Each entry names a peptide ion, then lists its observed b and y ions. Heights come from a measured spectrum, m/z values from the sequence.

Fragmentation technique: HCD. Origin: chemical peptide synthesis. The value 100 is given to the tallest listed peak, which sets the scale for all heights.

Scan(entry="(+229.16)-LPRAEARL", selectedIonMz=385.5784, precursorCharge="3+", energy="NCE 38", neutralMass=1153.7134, mz_array=[132.102, 288.203, 298.708, 334.226, 343.254, 359.240, 398.748, 406.741, 434.266, 440.307, 488.283, 559.320], intensity_array=[6.0, 3.0, 17.0, 3.0, 100.0, 29.0, 35.0, 23.0, 10.0, 1.0, 11.0, 18.0], ann=["y1", "y2", "b3²⁺", "b4²⁺", "b1", "y3", "b5²⁺", "y7²⁺", "b6²⁺", "b2", "y4", "y5"])

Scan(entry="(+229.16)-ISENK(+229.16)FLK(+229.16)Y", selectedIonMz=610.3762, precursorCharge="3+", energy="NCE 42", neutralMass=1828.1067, mz_array=[182.081, 343.254, 430.286, 515.818, 539.339, 559.329, 578.878, 589.353, 635.900, 645.895, 652.423, 673.372, 700.421, 743.937, 799.492, 1030.630, 1177.698, 1290.782, 1486.867], intensity_array=[6.0, 96.0, 41.0, 48.0, 100.0, 52.0, 18.0, 55.0, 31.0, 46.0, 67.0, 43.0, 15.0, 75.0, 65.0, 10.0, 8.0, 8.0, 6.0], ann=["y1", "b1", "b2", "b5²⁺", "y2", "b3", "y5²⁺", "b6²⁺", "y6²⁺", "b7²⁺", "y3", "b4", "y7²⁺", "y8²⁺", "y4", "b5", "b6", "b7", "y8"])

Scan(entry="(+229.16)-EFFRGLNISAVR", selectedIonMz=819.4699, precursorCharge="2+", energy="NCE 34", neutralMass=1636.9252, mz_array=[175.119, 274.187, 345.224, 359.213, 432.257, 493.299, 506.281, 545.341, 547.303, 566.833, 603.845, 640.367, 647.361, 659.383, 682.880, 732.414, 809.451, 829.489, 1364.752, 1463.821], intensity_array=[100.0, 6.9, 6.9, 24.1, 6.9, 3.4, 10.3, 6.9, 6.9, 3.4, 6.9, 58.6, 20.7, 3.4, 31.0, 41.4, 13.8, 31.0, 6.9, 17.2], ann=["y1", "y2", "y3", "b1", "y4", "y9²⁺", "b2", "y5", "b7²⁺", "y10²⁺", "b8²⁺", "y11²⁺", "b9²⁺", "y6", "b10²⁺", "b11²⁺", "b4", "y8", "b10", "b11"])

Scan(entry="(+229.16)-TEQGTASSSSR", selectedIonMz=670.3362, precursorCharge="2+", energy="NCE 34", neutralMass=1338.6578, mz_array=[175.119, 262.151, 331.218, 436.215, 460.260, 523.247, 588.319, 594.284, 746.388, 752.353, 817.425, 880.412, 904.457, 991.489, 1009.454, 1078.521, 1165.553], intensity_array=[100.0, 30.0, 39.0, 24.0, 53.0, 20.0, 49.0, 23.0, 27.0, 43.0, 56.0, 52.0, 25.0, 26.0, 59.0, 26.0, 56.0], ann=["y1", "y2", "b1", "y4", "b2", "y5", "b3", "y6", "b5", "y8", "b6", "y9", "b7", "b8", "y10", "b9", "b10"])

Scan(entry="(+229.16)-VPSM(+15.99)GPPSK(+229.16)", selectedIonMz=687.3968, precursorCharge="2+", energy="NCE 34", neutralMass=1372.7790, mz_array=[329.239, 357.721, 376.276, 426.291, 431.239, 463.308, 474.755, 513.323, 523.281, 560.361, 657.413, 660.359, 714.435, 717.380, 861.470, 948.502, 1045.555], intensity_array=[100.0, 1.0, 7.0, 2.0, 2.0, 2.0, 2.0, 3.0, 25.0, 7.0, 22.0, 3.0, 19.0, 4.0, 2.0, 2.0, 32.0], ann=["b1", "y5²⁺", "y1", "b2", "y6²⁺", "y2", "y7²⁺", "b3", "y8²⁺", "y3", "y4", "b4", "y5", "b5", "y6", "y7", "y8"])

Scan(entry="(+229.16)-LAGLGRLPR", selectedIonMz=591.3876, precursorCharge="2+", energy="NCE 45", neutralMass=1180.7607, mz_array=[175.119, 272.172, 343.254, 385.256, 399.263, 414.291, 455.805, 471.313, 541.357, 584.397, 598.378, 641.418, 711.462, 768.484, 797.519, 839.521, 910.604], intensity_array=[62.0, 67.0, 100.0, 39.0, 63.0, 54.0, 5.0, 80.0, 11.0, 49.0, 14.0, 41.0, 16.0, 5.0, 40.0, 14.0, 11.0], ann=["y1", "y2", "b1", "y3", "b6²⁺", "b2", "b7²⁺", "b3", "y4", "b4", "y5", "b5", "y6", "y7", "b6", "y8", "b7"])

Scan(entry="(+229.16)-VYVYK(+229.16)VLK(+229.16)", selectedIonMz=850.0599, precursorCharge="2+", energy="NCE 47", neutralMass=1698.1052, mz_array=[329.239, 376.276, 489.360, 492.302, 556.349, 588.428, 591.370, 754.434, 945.686, 1108.749, 1111.692], intensity_array=[100.0, 34.0, 22.0, 90.0, 5.0, 12.0, 45.0, 17.0, 3.0, 2.0, 7.0], ann=["b1", "y1", "y2", "b2", "b5²⁺", "y3", "b3", "b4", "y4", "y5", "b5"])

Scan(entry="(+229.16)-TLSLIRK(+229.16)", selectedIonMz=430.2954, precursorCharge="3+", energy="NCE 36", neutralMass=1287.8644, mz_array=[266.692, 323.234, 331.218, 376.276, 379.776, 423.292, 444.302, 457.305, 479.834, 531.334, 644.418, 757.502, 845.577], intensity_array=[3.2, 6.5, 22.6, 66.1, 3.2, 8.1, 35.5, 14.5, 19.4, 100.0, 69.3, 14.5, 3.2], ann=["y2²⁺", "y3²⁺", "b1", "y1", "y4²⁺", "y5²⁺", "b2", "b6²⁺", "y6²⁺", "b3", "b4", "b5", "y5"])

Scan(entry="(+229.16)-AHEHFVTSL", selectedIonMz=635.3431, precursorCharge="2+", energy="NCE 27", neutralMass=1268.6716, mz_array=[110.071, 219.134, 320.182, 352.688, 426.222, 438.266, 475.756, 526.280, 567.309, 569.796, 704.368, 851.436, 950.505], intensity_array=[3.0, 7.0, 5.0, 27.0, 88.0, 5.0, 100.0, 49.0, 7.0, 25.0, 20.0, 9.0, 9.0], ann=["imm(H)", "y2", "y3", "b4²⁺", "b5²⁺", "b2", "b6²⁺", "b7²⁺", "b3", "b8²⁺", "b4", "b5", "b6"])

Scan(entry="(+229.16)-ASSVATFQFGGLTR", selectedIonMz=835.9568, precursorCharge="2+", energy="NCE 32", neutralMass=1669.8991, mz_array=[175.119, 301.207, 388.239, 475.271, 574.340, 645.377, 746.425, 1021.552, 1097.574, 1370.706], intensity_array=[66.7, 100.0, 33.3, 66.7, 66.7, 66.7, 66.7, 33.3, 33.3, 33.3], ann=["y1", "b1", "b2", "b3", "b4", "b5", "b6", "b8", "y10", "y13"])

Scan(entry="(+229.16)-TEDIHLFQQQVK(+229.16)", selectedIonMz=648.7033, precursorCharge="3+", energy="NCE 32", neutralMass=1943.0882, mz_array=[376.276, 413.219, 430.264, 460.260, 469.761, 475.344, 503.798, 543.295, 575.287, 603.403, 607.324, 628.869, 671.354, 685.411, 688.371, 731.461, 735.383, 784.917, 825.430, 859.520, 938.514, 1006.588, 1085.583, 1119.672, 1213.641], intensity_array=[39.0, 100.0, 1.0, 2.0, 43.0, 31.0, 1.0, 15.0, 49.0, 29.0, 17.0, 4.0, 12.0, 7.0, 51.0, 29.0, 8.0, 3.0, 25.0, 21.0, 9.0, 22.0, 5.0, 7.0, 2.0], ann=["y1", "b5²⁺", "y5²⁺", "b2", "b6²⁺", "y2", "y6²⁺", "b7²⁺", "b3", "y3", "b8²⁺", "y8²⁺", "b9²⁺", "y9²⁺", "b4", "y4", "b10²⁺", "b11²⁺", "b5", "y5", "b6", "y6", "b7", "y7", "b8"])